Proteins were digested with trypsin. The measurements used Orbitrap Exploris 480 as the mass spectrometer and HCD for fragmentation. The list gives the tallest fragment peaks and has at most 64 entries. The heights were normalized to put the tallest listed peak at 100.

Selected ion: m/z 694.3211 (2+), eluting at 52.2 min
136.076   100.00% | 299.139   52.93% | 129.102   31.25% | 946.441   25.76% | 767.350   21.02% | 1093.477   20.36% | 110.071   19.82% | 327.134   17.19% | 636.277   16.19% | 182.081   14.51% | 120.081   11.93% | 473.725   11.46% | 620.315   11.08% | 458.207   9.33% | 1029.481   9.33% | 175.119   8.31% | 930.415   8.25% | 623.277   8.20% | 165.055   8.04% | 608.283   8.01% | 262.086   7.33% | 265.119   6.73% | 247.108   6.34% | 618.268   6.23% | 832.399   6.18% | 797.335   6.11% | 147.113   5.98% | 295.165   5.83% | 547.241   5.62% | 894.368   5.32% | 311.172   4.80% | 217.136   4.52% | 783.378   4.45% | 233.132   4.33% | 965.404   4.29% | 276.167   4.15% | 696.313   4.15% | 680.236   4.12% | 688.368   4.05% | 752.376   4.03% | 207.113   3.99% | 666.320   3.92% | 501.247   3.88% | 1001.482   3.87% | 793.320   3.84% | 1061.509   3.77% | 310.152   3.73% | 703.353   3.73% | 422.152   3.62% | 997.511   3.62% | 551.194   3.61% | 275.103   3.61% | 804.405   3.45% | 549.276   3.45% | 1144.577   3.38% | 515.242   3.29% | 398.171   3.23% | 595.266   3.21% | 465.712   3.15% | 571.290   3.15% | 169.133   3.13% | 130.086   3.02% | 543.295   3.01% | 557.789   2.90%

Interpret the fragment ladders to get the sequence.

Precursor: m/z 694.3211; charge: 2+; neutral mass: 1386.628 Da.

Reading from the C-terminal end, the y series starts at water plus a proton (19.018):
y1 182.081: +163.063 = Y
y2 295.165: +113.084 = L/I
y 1061.509: +766.344 = an open gap
Gap from the last y ion to MH+: 326.13 = tentatively Y + Y

From a start of one proton (1.007), the b ions read from the N-terminal end:
b2 327.134: +326.127 = tentatively Y + Y
b3 398.171: +71.037 = A
b5 636.277: +238.106 = tentatively H + T, order unknown
b7 832.399: +196.122 = tentatively P + V, order unknown
b8 946.441: +114.042 = N
b9 1093.477: +147.036 = M(+15.99)
Spacing between the final b ion and MH+ minus water: 276.15 = tentatively L/I + Y, order unknown

These steps get as far as [326.127]A[238.106][196.122]NM(+15.99)LY, leaving the gaps open. Any L could be I.

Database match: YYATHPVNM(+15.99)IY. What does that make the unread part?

YY accounts for the 326.127 gap (calc. 326.127).
TH accounts for the 238.106 gap (calc. 238.107).
PV accounts for the 196.122 gap (calc. 196.121).
The whole peptide comes to 1386.628 Da, against 1386.628 measured.

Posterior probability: 99%
Assigned peaks: 136.076 imm(Y) | 299.139 a2 | 946.441 b8 | 1093.477 b9 | 110.071 imm(H) | 327.134 b2 | 636.277 b5 | 182.081 y1 | 473.725 b8^2+ | 458.207 internal PVNM(+15.99) | 1029.481 b9-CH4SO | 608.283 a5 | 262.086 internal NM(+15.99) | 618.268 b5-H2O | 832.399 b7 | 295.165 y2 | 547.241 b9^2+ | 311.172 internal PVN | 688.368 y6-CH4SO | 1061.509 y9 | 310.152 internal ATH | 997.511 y9-CH4SO | 804.405 a7 | 398.171 b3 | 595.266 b10-NH3^2+ | 571.290 internal PVNM(+15.99)I